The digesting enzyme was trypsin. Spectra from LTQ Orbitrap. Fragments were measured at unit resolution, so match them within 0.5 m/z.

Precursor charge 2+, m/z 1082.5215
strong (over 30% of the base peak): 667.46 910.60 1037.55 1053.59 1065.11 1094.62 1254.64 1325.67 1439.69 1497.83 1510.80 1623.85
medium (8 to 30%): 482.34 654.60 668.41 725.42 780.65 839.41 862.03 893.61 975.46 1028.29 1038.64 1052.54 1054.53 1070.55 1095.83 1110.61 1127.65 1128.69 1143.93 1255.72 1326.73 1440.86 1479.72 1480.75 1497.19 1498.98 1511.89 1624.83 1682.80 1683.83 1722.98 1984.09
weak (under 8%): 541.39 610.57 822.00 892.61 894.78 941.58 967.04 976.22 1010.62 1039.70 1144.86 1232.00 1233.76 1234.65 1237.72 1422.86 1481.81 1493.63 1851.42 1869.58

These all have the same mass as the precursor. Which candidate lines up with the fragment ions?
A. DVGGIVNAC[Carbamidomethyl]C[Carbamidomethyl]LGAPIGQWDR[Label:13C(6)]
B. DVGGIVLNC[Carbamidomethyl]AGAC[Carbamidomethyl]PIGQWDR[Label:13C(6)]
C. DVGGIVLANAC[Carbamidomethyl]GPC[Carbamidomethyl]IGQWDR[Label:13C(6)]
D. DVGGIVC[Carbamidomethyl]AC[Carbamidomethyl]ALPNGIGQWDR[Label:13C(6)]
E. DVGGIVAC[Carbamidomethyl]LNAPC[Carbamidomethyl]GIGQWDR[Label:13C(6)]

Answer C: DVGGIVLANAC[Carbamidomethyl]GPC[Carbamidomethyl]IGQWDR[Label:13C(6)].

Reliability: 99%
Labelled peaks: 482.34 y3 | 541.39 b6 | 610.57 y4 | 654.60 b7 or y11-H2O^2+ | 667.46 y5 | 668.41 y5 13C | 725.42 b8 | 780.65 y6 | 839.41 b9 | 862.03 y15^2+ | 892.61 b10-H2O | 893.61 b10-NH3 | 894.78 b10-NH3 13C | 910.60 b10 | 975.46 y18^2+ | 1037.55 y8 | 1038.64 y8 13C | 1052.54 b11-H2O | 1053.59 b11-NH3 | 1054.53 b11-NH3 13C | 1070.55 b11 | 1094.62 y9 | 1110.61 b12-NH3 | 1127.65 b12 | 1128.69 b12 13C | 1237.72 y10-NH3 | 1254.64 y10 | 1255.72 y10 13C | 1325.67 y11 | 1326.73 y11 13C | 1439.69 y12 | 1440.86 y12 13C | 1479.72 b15-H2O | 1480.75 b15-NH3 | 1481.81 b15-NH3 13C | 1493.63 y13-NH3 | 1497.83 b15 | 1498.98 b15 13C | 1510.80 y13 | 1511.89 y13 13C | 1623.85 y14 | 1624.83 y14 13C | 1682.80 b17 | 1683.83 b17 13C | 1722.98 y15 | 1984.09 b19